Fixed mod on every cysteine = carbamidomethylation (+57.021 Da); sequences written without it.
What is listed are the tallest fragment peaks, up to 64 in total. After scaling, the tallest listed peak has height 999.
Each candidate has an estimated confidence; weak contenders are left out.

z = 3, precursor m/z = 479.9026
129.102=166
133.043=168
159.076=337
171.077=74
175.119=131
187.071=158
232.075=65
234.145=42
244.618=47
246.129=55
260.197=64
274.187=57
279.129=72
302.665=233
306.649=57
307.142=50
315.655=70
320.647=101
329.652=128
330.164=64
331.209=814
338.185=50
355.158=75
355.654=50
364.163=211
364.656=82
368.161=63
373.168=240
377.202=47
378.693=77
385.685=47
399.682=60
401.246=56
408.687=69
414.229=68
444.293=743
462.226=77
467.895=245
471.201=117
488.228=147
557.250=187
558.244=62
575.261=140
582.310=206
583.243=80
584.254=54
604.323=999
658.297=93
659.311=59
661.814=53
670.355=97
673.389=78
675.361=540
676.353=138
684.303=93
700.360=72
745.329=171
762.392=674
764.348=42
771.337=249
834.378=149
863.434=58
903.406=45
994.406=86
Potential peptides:
- KCAQSTSACLGVR (99%)
Calculated monoisotopic mass: 1436.6864 Da | Cleavages seen: 9 of 12 | Observed mass: 1436.686 Da | Order not shown by the fragments: K1-Q4
Fragment matches: y1 +R = 175.119; y2 +V = 274.187; y3 +G = 331.209; y4 +L = 444.293; y5 +C = 604.323; y5++ = 302.665; y6 +A = 675.361; y6++ = 338.185; y7 +S = 762.392; y8 +T = 863.434; b4 = 488.228; b4++ = 244.618; b5 +S = 575.261; b8 +TSA = 834.378; b9 +C = 994.406; b4-NH3 = 471.201; b5-H2O = 557.250; b5-H2O++ = 279.129; b6-H2O = 658.297; b6-H2O++ = 329.652; b7-H2O = 745.329; b7-H2O++ = 373.168; b8-H2O++ = 408.687; int(SA) = 159.076; int(CA) = 232.075; C(cam) immonium = 133.043

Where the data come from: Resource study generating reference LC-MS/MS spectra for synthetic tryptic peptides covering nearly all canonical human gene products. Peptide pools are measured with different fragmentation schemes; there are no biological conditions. The sample: run type: standard. Note that fragmentation was by HCD. The sample consists of synthetic peptides.